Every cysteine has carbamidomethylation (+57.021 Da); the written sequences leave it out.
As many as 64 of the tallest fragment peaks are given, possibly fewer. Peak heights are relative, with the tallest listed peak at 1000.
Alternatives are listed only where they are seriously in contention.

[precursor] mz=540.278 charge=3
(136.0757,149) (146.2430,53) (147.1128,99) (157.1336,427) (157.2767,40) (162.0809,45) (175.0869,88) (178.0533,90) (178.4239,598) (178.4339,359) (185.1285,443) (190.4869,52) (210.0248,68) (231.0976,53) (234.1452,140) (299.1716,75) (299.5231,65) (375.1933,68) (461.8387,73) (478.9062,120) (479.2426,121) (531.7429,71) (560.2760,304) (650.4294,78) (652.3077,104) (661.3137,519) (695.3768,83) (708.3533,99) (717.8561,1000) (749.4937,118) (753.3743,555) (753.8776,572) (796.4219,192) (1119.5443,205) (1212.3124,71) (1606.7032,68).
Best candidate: LALW[Oxidation]GEHTGQLYSK
P(correct): 0.90
Modified residues: oxidation on W4 | Molecular formula: C74H111N19O22 | Theoretical neutral mass: 1617.8151 Da | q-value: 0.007 | Protein: Apolipoprotein B-100 (APOB, P04114) | Position in protein: 1917-1930 | Taxon: Homo sapiens | Order not shown by the fragments: G5-H7, G9-Y12
Annotated peaks:
immonium Y 136.0757
y1 147.1128
a2 157.1336
b2 185.1285
y2 234.1452
GQL internal 299.1716
y12^3 478.9062
y12^3+i 479.2426
y10^2 560.2760
y11-H2O^2 652.3077
y11^2 661.3137
y6 695.3768
y12^2 717.8561
y13^2 753.3743
y13^2+i 753.8776
y7 796.4219
y10 1119.5443

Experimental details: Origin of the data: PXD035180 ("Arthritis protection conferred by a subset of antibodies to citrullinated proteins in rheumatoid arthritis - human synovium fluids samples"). Taxon: Homo sapiens. Sample details: material: synovial fluid, immunoprecipitated; clinical group: rheumatoid arthritis. The proteins were cleaved with trypsin. The spectra come from Orbitrap Fusion Lumos, and fragmentation was by HCD.